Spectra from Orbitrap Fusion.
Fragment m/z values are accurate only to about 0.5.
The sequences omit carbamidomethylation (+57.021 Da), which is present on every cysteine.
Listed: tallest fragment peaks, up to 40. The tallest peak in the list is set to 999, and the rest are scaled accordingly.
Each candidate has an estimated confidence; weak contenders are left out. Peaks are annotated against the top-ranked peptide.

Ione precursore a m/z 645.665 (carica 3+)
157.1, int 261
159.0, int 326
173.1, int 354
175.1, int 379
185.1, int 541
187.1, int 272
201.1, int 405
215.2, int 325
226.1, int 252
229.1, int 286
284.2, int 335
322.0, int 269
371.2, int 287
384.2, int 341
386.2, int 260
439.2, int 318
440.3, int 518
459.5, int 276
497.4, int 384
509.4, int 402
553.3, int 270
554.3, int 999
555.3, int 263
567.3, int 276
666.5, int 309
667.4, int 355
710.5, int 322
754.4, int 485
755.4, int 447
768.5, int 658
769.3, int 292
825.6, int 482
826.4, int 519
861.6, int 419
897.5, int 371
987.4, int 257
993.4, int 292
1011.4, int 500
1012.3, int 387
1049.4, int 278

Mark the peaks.
- 554.3: y(5)
- 768.5: b(7)
- 185.1: y(1)
- 1011.4: b(10)
- 754.4: y(7)
- 825.6: y(8)
- 201.1: a(2)
- 1012.3: b(10) iso1
- 497.4: y(4)
- 897.5: b(8)
- 667.4: y(6)
- 384.2: y(3)
- 993.4: b(10)-H2O
- 229.1: b(2)
- 555.3: y(5) iso1
- 157.1: y(2) 2+

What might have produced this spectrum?
EVVTHSDEGGVASLGLAQR(+10)
Reliability: very high, 99%

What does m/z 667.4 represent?
Assignment for m/z 667.4: y(6), i.e. the last 6 residues (LGLAQR), charge 1+.

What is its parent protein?
Tastin (TROAP, Q12815), residues 266 to 284.